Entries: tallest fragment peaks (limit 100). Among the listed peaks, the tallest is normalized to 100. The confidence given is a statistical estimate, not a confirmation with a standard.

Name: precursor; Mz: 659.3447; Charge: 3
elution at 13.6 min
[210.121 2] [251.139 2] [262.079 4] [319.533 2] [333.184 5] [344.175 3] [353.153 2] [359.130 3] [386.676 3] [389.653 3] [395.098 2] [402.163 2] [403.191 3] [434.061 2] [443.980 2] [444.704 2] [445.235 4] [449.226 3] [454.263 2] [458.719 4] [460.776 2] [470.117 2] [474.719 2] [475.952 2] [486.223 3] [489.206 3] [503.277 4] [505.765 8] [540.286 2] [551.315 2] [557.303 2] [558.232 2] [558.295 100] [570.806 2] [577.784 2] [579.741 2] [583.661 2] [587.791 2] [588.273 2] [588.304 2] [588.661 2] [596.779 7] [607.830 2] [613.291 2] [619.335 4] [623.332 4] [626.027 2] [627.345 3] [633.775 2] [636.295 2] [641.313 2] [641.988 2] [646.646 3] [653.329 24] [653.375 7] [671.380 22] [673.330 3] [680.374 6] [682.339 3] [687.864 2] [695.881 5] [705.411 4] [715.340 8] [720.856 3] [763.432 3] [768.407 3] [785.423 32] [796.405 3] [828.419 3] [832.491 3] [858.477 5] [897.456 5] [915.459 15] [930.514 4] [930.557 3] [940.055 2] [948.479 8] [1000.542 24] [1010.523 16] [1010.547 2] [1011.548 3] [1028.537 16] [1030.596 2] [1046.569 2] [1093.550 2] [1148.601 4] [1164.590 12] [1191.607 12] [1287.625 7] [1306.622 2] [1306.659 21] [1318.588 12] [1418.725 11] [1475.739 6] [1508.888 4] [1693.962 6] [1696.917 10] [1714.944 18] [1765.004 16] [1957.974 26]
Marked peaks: 333.184 y3, 251.139 y5++, 558.295 y6, 671.380 y7, 785.423 y8, 948.479 y9, 1148.601 y11, 1714.944 y16, 262.079 b2, 359.130 b3, 715.340 b6, 828.419 b7, 915.459 b8, 1028.537 b9, 1191.607 b10, 653.329 b11++, 1418.725 b12, 1475.739 b13, 540.286 y6-H2O, 653.375 y7-H2O, 768.407 y8-NH3, 1696.917 y16-H2O, 897.456 b8-H2O, 449.226 b8-H2O++, 1010.523 b9-H2O, 505.765 b9-H2O++, 587.791 b10-NH3++, 1287.625 b11-H2O, 1000.542 a9, 454.263 int(PDKI)
Assignment: NM[Oxidation]PDKIISLYNIGPAASR
Certainty: confident, 98%
Also possible: n/a
Formula: C86H142N24O27S | Theoretical neutral mass: 1975.0197 Da | Share of listed intensity explained: 58% | Bond coverage: 11 of 17 | Neutral mass: 1975.012 Da | Peptide ends: one end was not made by the enzyme

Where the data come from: Proteins were subjected to digestion with trypsin. The instrument was timsTOF Pro, and the fragmentation method was CID.